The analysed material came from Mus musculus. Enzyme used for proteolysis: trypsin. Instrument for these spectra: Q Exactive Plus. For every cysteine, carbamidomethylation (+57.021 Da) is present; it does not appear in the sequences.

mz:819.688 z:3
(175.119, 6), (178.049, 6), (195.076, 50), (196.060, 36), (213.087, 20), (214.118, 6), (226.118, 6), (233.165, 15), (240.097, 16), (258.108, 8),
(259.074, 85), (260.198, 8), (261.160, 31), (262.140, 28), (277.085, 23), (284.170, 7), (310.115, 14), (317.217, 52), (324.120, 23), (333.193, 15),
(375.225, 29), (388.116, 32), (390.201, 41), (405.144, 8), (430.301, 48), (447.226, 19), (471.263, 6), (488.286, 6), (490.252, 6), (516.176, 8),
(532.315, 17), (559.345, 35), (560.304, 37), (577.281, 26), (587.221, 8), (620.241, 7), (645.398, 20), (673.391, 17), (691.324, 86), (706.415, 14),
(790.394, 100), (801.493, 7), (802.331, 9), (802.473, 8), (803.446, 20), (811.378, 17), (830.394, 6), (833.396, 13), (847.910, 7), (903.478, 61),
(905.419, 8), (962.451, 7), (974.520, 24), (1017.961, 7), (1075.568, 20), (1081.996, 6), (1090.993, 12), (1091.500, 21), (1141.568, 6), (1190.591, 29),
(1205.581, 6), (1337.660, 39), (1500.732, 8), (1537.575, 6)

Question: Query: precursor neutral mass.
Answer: First m/z − 1.00728, then × 3: 2456.042 Da.

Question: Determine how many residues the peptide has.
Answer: 21 residues in total.

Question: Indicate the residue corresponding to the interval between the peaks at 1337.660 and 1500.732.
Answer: The gap is 163.072, which matches tyrosine (Y), residue mass 163.063.

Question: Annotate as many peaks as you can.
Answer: 262.140 y2+ | 375.225 y3+ | 490.252 y4+ | 577.281 y5+ | 691.324 y6+ | 790.394 y7+ | 903.478 y8+ | 974.520 y9+ | 1075.568 y10+ | 1190.591 y11+ | 1337.660 y12+ | 1500.732 y13+ | 847.910 y15++ | 905.419 y16++ | 962.451 y17++ | 1090.993 y19++ | 277.085 b2+ | 1017.961 y18-NH3++ | 1081.996 y19-H2O++ | 213.087 b2-CH4SO+ | 259.074 b2-H2O+ | 388.116 b3-H2O+ | 516.176 b4-H2O+ | 214.118 internal VN | 240.097 internal EQ-H2O | 258.108 internal EQ | 310.115 internal N[Deamidated]GH | 405.144 internal M[Oxidation]EQ | 1091.500 y19++ M+1

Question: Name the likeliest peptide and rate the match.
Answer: EM[Oxidation]EQNN[Deamidated]GHYFDTAIVNSDLDK (95%)

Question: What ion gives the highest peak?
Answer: The peak at m/z 790.394 is the ion y7+, which here means the last 7 residues (VNSDLDK), charge 1+.

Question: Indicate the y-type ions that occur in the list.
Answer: y2, y3, y4, y5, y6, y7, y8, y9, y10, y11, y12, y13, y15, y16, y17 and y19.

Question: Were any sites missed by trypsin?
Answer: None present.